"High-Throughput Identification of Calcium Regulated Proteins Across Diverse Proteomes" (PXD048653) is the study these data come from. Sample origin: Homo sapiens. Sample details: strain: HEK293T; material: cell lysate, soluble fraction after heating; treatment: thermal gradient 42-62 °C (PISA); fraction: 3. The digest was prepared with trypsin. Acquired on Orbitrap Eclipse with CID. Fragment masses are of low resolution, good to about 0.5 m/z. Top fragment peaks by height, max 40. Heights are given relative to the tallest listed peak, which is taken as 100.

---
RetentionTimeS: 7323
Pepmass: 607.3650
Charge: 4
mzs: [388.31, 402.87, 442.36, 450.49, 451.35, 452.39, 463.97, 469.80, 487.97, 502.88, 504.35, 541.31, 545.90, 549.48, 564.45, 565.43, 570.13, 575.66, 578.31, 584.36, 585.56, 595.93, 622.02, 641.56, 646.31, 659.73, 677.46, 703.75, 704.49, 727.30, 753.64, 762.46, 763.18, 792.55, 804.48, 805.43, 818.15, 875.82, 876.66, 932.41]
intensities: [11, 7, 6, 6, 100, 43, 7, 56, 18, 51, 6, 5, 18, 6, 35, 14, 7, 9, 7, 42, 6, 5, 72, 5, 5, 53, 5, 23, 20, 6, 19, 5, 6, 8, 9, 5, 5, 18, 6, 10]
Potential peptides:
1) (tmtpro)-AAANGDVAK(tmtpro)VEDLLK(tmtpro)	99%
PTMs: a TMTpro tag on the N-terminus, a TMTpro tag on K9 and a TMTpro tag on K15 | Elemental formula: C89[13C]21H187N21[15N]6O32 | Theoretical neutral mass: 2425.4362 Da | Precursor mass error: -2.2 ppm | Matched intensity: 37% | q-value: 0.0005 | Species: Homo sapiens | Residues whose order the peaks leave open: A1-D6, V10-E11
Marked peaks:
- y1 +K(tmtpro), 451.35
- y2 +L, 564.45
- y3 +L, 677.46
- y4 +D, 792.55
- y8 2+, 762.46
- b6, 804.48
- b8 2+ +VA, 487.97
- b9 2+ +K(tmtpro), 703.75
- b11 2+ +VE, 818.15
- b12 2+ +D, 875.82
- b13 2+ +L, 932.41
- b10 2+ or y8-H2O 2+, 753.64
- y2 isotope, 565.43
- b6 isotope, 805.43